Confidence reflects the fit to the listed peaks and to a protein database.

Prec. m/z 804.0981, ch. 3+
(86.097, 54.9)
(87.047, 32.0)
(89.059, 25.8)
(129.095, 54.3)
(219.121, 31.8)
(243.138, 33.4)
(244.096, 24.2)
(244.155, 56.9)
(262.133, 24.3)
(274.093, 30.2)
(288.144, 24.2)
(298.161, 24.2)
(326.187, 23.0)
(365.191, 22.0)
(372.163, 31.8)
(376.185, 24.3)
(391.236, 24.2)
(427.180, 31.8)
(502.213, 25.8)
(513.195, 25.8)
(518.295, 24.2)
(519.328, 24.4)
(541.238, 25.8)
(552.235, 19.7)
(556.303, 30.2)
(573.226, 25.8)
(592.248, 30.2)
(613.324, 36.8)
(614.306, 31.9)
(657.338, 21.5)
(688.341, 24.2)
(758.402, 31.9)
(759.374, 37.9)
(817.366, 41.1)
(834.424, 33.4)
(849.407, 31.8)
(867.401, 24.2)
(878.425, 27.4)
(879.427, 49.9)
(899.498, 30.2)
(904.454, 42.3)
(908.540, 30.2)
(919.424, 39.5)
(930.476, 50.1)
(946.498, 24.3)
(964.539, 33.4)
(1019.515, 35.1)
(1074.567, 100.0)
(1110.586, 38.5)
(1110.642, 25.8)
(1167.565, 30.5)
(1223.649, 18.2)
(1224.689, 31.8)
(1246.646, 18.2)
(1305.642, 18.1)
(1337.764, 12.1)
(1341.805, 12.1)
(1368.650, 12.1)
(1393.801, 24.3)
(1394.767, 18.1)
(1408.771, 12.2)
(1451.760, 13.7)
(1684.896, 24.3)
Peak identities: 391.236 (y3 +FPK), 519.328 (y4 +K), 908.540 (y7 +FLE), 1110.586 (y9 +SD), 1223.649 (y10 +L), 899.498 (y15(2+)), 613.324 (b6), 904.454 (b8 +QY), 1074.567 (b10 +LG), 946.498 (b17(2+)), 298.161 (b6-18(2+)), 376.185 (DFL internal), 518.295 (FLEK internal), 86.097 (immonium L/I)
Likeliest peptide: GALNKEQYLGLLSDFLEKFPK 90%
PTMs: none
Formula: C113H176N26O32
Theoretical neutral mass: 2409.2944 Da
Error: -9.1 ppm
Matched intensity: 26%
Cleavages seen: 8 of 20
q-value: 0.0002

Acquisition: The sample: organism: Helicobacter pylori. Protease for the digest: trypsin.